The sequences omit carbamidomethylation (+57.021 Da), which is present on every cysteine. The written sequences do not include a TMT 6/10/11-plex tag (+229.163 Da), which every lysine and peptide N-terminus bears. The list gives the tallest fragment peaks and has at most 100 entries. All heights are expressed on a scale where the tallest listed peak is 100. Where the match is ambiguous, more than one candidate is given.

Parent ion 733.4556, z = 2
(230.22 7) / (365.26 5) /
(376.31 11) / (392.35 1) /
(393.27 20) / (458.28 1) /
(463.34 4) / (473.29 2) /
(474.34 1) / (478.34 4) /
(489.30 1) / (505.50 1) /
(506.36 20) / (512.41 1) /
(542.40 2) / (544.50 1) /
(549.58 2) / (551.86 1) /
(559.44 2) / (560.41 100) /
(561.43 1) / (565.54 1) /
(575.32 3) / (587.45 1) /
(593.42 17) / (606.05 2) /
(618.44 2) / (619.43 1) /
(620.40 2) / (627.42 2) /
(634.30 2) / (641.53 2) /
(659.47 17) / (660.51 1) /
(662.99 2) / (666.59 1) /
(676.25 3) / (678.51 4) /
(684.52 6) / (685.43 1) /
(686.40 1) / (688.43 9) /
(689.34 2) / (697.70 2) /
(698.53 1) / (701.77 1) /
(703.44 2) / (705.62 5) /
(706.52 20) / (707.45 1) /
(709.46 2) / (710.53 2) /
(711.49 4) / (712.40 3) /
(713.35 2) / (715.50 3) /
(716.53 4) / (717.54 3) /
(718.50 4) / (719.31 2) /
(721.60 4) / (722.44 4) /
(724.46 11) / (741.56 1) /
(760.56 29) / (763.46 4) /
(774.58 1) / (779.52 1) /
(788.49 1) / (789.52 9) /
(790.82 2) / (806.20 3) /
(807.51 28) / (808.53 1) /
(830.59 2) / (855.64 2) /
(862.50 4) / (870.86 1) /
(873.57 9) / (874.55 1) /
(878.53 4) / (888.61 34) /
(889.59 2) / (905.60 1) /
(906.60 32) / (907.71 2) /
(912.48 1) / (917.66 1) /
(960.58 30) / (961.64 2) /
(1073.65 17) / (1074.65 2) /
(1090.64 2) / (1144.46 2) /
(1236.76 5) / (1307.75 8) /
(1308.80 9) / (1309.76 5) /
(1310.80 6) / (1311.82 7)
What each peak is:
ion	m/z
a1	365.26
y1	376.31
b1	393.27
y2	463.34
a2	478.34
b2	506.36
y3	560.41
y3 M+1	561.43
b3-H2O	575.32
b3	593.42
y4-H2O	641.53
y4	659.47
y4 M+1	660.51
a4	678.51
b4-H2O	688.43
b4-H2O M+1	689.34
b4	706.52
b4 M+1	707.45
p-H2O(2+)	724.46
y5	760.56
b5-H2O	789.52
b5	807.51
b5 M+1	808.53
y6	873.57
y6 M+1	874.55
b6-H2O	888.61
b6-H2O M+1	889.59
b6	906.60
b6 M+1	907.71
y7	960.58
y7 M+1	961.64
y8	1073.65
y8 M+1	1074.65
Ranked matches:
1) YISITVPSK (prob. 99%)
Modified residues: only the fixed ones
Chemical formula: C63[13C]8H118N12[15N]2O18
Protein's organism: Homo sapiens
Precursor neutral mass: 1464.897 Da

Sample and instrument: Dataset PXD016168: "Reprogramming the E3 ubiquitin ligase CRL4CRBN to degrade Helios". Taxonomy: Homo sapiens. Sample conditions: run type: fraction series; strain: Jurkat; material: cells; health: T-cell acute lymphoblastic leukemia cell line; time: 4 hours; tmt channels: vehicle (DMSO) x3, ALV1 1 µM, ALV2 1 µM; fraction: 9. The peptides come from proteins digested with trypsin. MS instrument: Orbitrap Fusion Lumos | fragmentation: CID. Fragment tolerance: 0.5 m/z.